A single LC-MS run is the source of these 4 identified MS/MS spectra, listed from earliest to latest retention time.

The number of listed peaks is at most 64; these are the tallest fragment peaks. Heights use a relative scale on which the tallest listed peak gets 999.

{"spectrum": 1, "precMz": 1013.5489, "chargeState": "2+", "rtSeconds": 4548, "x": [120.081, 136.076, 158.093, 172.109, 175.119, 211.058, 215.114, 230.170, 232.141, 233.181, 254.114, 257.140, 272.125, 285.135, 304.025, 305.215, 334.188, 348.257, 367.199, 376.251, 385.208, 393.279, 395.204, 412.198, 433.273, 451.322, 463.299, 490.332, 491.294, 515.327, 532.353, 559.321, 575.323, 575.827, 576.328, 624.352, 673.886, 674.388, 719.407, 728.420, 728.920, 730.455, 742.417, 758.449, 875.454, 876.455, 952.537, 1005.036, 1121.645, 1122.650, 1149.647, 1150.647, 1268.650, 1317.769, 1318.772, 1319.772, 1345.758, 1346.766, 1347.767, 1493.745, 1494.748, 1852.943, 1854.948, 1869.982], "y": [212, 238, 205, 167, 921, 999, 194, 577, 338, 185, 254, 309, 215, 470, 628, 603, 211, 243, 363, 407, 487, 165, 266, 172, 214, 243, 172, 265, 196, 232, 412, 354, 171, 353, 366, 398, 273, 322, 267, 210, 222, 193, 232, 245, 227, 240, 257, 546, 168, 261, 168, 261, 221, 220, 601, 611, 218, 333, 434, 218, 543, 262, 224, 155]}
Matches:
* (+304.21)-ARPEFMLPVHFYGR via the M+2 peak (prob. 0.99)
Theoretical neutral mass: 2023.0787 Da | Explained intensity: 47% | Residues the ladder does not order: P3-E4, F5-L7, P8-V9, H10-F11
Ions assigned: y1 175.119; y2 232.141; y3 395.204; y7 875.454; b1 376.251; b2 532.353; b4 758.449; b7 1149.647; b7(2+) 575.323; b9 1345.758; y1-NH3 158.093; y2-NH3 215.114; b2-NH3 515.327; a1 348.257; a4 730.455; a7 1121.645; a9 1317.769; internal-PVH 334.188; imm. F 120.081; imm. Y 136.076; whole tag 305.215; b7(2+)+i 575.827; b7(2+)+2i 576.328; y7+i 876.455; a7+i 1122.650; b7+i 1150.647; a9+i 1318.772; a9+2i 1319.772; b9+i 1346.766; b9+2i 1347.767

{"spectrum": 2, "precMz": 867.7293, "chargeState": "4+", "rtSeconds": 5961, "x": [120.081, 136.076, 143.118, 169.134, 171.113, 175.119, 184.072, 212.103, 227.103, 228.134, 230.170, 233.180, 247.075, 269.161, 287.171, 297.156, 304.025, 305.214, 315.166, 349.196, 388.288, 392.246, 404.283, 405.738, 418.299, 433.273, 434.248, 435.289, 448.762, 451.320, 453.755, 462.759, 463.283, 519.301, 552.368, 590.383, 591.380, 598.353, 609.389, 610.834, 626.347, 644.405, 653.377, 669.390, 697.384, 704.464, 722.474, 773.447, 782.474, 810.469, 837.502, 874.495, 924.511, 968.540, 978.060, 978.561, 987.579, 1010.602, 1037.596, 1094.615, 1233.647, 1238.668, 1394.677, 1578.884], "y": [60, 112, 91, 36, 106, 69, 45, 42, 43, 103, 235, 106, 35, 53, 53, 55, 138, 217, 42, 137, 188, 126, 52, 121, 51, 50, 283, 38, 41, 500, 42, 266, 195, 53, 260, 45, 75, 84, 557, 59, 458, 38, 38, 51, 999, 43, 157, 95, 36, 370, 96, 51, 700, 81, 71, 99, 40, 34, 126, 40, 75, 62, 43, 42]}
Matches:
* (+304.21)-SAYALGGLGSGIC(+57.02)PNK(+304.21)ETLMDLGTK(+304.21) via the M+2 peak (prob. 0.98)
Theoretical neutral mass: 3464.8829 Da | Explained intensity: 71% | Residues the ladder does not order: S10-G11, I12-C13, P14-L19
Ions assigned: y1 451.320; y2 552.368; y3 609.389; y4 722.474; y5 837.502; y6 968.540; y12(2+) 978.060; b1 392.246; b2 463.283; b3 626.347; b4 697.384; b5 810.469; b7 924.511; b8 1037.596; b9 1094.615; b11 1238.668; y3-H2O 591.380; y4-H2O 704.464; a2 435.289; a3 598.353; a4 669.390; a5 782.474; internal-LG-CO 143.118; internal-LG 171.113; internal-PN 212.103; internal-LGG 228.134; internal-MD 247.075; internal-GLGS 315.166; internal-PNK(+304.21) 644.405; internal-PNK(+304.21)E 773.447; internal-PNK(+304.21)ET 874.495; internal-PNK(+304.21)ETL 987.579; imm. Y 136.076; whole tag 305.214; y12(2+)+i 978.561

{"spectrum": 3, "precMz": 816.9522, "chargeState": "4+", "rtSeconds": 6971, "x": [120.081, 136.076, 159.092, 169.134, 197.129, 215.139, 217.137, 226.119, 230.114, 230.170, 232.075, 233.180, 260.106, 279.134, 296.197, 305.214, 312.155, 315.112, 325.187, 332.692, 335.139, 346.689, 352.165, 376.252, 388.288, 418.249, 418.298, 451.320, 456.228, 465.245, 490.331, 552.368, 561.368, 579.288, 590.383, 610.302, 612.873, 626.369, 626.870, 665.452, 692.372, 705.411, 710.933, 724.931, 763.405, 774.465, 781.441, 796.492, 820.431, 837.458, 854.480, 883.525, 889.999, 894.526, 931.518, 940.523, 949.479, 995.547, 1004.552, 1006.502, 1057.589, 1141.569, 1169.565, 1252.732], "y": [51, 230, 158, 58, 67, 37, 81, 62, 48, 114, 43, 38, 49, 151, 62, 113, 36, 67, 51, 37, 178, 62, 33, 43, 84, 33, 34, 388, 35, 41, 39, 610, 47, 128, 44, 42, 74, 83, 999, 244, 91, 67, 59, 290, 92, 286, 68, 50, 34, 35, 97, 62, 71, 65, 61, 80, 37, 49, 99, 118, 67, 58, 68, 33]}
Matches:
* (+304.21)-C(+57.02)NLAGK(+304.21)PVVC(+57.02)ATQMLESMITK(+304.21) via the M+1 peak (prob. 0.99)
Theoretical neutral mass: 3262.7732 Da | Explained intensity: 64% | Residues the ladder does not order: P7-V8, M14-E16
Ions assigned: y1 451.320; y2 552.368; y3 665.452; y4 796.492; y5 883.525; b1 465.245; b2 579.288; b3 692.372; b4 763.405; b5 820.431; b6 1252.732; b6(2+) 626.870; b8(2+) 724.931; b9(2+) 774.465; b10(2+) 854.480; b11(2+) 889.999; b12(2+) 940.523; b13(2+) 1004.552; y6-NH3 995.547; b12-H2O(2+) 931.518; internal-PV-CO 169.134; internal-PV 197.129; internal-IT 215.139; internal-TQ 230.114; internal-C(+57.02)A 232.075; internal-VC(+57.02) 260.106; internal-PVV 296.197; internal-PVVC(+57.02) 456.228; internal-GK(+304.21) 490.331; internal-AGK(+304.21) 561.368; whole tag 305.214

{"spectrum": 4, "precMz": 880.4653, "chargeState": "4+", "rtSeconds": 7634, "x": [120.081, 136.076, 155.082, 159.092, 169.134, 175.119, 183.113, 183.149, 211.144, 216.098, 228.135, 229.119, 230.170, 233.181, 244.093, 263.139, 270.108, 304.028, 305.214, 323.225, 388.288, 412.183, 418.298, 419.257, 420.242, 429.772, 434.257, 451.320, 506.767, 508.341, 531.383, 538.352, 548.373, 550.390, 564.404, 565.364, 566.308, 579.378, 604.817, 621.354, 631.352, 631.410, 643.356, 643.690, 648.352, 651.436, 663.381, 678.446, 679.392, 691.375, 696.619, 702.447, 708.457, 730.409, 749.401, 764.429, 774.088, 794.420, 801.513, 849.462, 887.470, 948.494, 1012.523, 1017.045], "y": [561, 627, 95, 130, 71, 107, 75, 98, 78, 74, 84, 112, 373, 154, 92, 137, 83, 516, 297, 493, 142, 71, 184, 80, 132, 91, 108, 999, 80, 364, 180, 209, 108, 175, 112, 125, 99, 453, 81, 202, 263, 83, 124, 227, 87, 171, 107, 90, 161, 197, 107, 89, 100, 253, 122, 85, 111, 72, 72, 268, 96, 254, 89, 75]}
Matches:
* (+304.21)-STQLDYVDLYIIHFPM(+15.99)ALQPGDIFFPR via the M+2 peak (prob. 0.85)
Theoretical neutral mass: 3515.8124 Da | Explained intensity: 24% | Residues the ladder does not order: S1-Q3, L4-D5, V7-Q19, P20-G21, F24-P26
Ions assigned: y1 175.119; y4 566.308; y5 679.392; y6 794.420; y8 948.494; b3 621.354; b5 849.462; b6 1012.523; internal-PGD 270.108; imm. F 120.081; imm. Y 136.076; whole tag 305.214

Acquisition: organism=Rattus norvegicus. Recorded for this sample: strain: Wistar (RjHan:WI), male; material: liver; fraction: 1. Cleavage enzyme: trypsin. For these measurements the instrument was Q Exactive HF and fragmentation was done by HCD.